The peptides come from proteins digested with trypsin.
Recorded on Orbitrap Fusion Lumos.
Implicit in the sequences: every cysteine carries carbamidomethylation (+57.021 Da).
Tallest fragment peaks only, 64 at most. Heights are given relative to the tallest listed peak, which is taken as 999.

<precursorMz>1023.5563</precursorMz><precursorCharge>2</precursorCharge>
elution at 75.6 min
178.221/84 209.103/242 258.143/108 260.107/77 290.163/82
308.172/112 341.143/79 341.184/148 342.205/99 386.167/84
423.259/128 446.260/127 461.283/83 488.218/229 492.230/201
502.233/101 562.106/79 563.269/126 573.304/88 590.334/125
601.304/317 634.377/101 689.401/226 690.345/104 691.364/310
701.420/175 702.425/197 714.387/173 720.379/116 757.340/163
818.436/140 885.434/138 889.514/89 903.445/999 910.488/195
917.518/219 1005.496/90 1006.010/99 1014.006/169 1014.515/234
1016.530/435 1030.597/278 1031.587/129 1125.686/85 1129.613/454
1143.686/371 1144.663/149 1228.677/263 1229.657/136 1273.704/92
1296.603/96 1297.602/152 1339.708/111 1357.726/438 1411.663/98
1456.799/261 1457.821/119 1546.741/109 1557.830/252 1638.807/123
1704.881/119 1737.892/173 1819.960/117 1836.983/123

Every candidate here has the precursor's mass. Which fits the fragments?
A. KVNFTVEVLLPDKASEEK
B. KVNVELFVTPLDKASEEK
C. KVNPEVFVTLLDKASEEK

Answer: A
How many b and y ions does each candidate match? 17 for A, 6 for B and 4 for C.

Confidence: very high, 99%
Interpreted peaks: y8 (903.445) | y10 (1129.613) | y12 (1357.726) | y9 (1016.530) | b10 (1143.686) | y6 (691.364) | b9 (1030.597) | y11 (1228.677) | y13 (1456.799) | y14 (1557.830) | b6 (689.401) | b8 (917.518) | y4 (492.230) | int. PDK (341.184) | b7 (818.436) | y8-H2O (885.434) | y5 (563.269) | b5 (590.334) | y15 (1704.881) | y13-NH3 2+ (720.379) | y12-H2O (1339.708) | y2-H2O (258.143) | int. EVL (342.205) | a8 (889.514) | b5-NH3 (573.304) | b10-H2O (1125.686)